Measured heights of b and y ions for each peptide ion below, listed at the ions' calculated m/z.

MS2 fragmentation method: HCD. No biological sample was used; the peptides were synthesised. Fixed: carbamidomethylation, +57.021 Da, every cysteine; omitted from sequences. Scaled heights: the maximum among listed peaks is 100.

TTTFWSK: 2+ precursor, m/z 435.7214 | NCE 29
> 147.113(18) <y1+>
> 203.103(35) <b2+>
> 234.145(36) <y2+>
> 420.224(49) <y3+>
> 567.293(37) <y4+>
> 668.340(100) <y5+>
> 769.388(26) <y6+>

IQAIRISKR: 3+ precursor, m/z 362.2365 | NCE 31
> 175.119(31) <y1+>
> 242.150(5) <b2+>
> 303.214(3) <y2+>
> 313.187(3) <b3+>
> 330.219(4) <y5++>
> 386.761(6) <y6++>
> 390.246(9) <y3+>
> 422.280(71) <y7++>
> 486.309(100) <y8++>
> 503.330(11) <y4+>

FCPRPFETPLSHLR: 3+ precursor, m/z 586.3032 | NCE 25
> 308.106(19) <b2+>
> 361.719(20) <y6++>
> 412.243(6) <y7++>
> 425.262(2) <y3+>
> 467.716(2) <b7++>
> 512.294(8) <y4+>
> 518.239(5) <b8++>
> 566.766(1) <b9++>
> 625.378(4) <y5+>
> 722.431(18) <y6+>
> 725.402(100) <y12++>
> 805.417(6) <y13++>
> 823.478(2) <y7+>
> 934.424(6) <b7+>
> 1035.472(8) <b8+>

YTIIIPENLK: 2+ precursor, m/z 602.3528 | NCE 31
> 147.113(14) <y1+>
> 265.118(14) <b2+>
> 374.240(19) <y3+>
> 378.202(11) <b3+>
> 491.286(17) <b4+>
> 600.335(100) <y5+>
> 713.419(19) <y6+>
> 826.503(6) <y7+>
> 939.587(12) <y8+>

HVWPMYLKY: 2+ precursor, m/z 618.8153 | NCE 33
> 182.081(17) <y1+>
> 237.135(100) <b2+>
> 310.176(69) <y2+>
> 423.214(62) <b3+>
> 520.267(6) <b4+>
> 586.324(11) <y4+>
> 651.307(38) <b5+>
> 717.364(3) <y5+>
> 814.370(58) <b6+>
> 927.455(36) <b7+>
> 1000.496(52) <y7+>
> 1099.564(6) <y8+>